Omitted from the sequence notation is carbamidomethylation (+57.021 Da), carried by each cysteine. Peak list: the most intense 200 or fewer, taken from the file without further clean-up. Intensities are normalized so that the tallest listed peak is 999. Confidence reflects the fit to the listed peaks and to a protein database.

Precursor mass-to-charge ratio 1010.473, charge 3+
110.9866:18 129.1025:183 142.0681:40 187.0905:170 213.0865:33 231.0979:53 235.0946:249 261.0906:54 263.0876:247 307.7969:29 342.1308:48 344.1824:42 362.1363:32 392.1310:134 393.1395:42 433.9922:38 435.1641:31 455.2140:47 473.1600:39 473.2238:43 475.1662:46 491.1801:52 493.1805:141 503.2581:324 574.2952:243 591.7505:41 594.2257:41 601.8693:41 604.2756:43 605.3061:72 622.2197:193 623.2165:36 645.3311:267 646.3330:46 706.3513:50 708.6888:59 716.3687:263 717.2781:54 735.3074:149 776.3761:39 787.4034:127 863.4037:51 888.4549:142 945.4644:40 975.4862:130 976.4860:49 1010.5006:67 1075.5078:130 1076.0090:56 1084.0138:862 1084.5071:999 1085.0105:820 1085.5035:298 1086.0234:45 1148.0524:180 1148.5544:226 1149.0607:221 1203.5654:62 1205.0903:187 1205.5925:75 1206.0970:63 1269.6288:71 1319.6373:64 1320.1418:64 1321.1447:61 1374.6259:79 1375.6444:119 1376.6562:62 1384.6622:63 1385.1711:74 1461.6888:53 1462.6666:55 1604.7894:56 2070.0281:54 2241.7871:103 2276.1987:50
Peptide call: MMETELKPPGPQQTSGGGGGNSTAAAAGGNQK 0.99
Modified residues: none | Intensity explained: 80% | Backbone bonds with an ion: 16 of 31 | Organism: Homo sapiens
Fragment annotation: y1-H2O = 129.1025, internal ET-H2O = 213.0865, internal ET = 231.0979, a2 = 235.0946, internal ME = 261.0906, b2 = 263.0876, internal TEL = 344.1824, internal MET = 362.1363, b3 = 392.1310, internal ETEL = 473.2238, b4-H2O = 475.1662, internal METE = 491.1801, b4 = 493.1805, y5 = 503.2581, y6 = 574.2952, a5 = 594.2257, internal PPGPQQ = 605.3061, b5 = 622.2197, y7 = 645.3311, y7 isotope = 646.3330, y8 = 716.3687, b6 = 735.3074, b14-NH3 2+ = 776.3761, y9 = 787.4034, b7 = 863.4037, y10 = 888.4549, y11 = 975.4862, y11 isotope = 976.4860, y25-NH3 2+ = 1075.5078, y25-NH3 2+ isotope = 1076.0090, y25 2+ = 1084.0138, y25 2+ isotope = 1084.5071, y25 2+ 2nd isotope = 1085.0105, y25 2+ 3rd isotope = 1085.5035, y26 2+ = 1148.0524, y26 2+ isotope = 1148.5544, y26 2+ 2nd isotope = 1149.0607, y14 = 1203.5654, y29 2+ = 1319.6373, y29 2+ isotope = 1320.1418, y17 = 1374.6259, y30-NH3 2+ = 1375.6444, y18 = 1461.6888

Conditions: In terms of species, the sample is from Homo sapiens. The fragmentation method was HCD.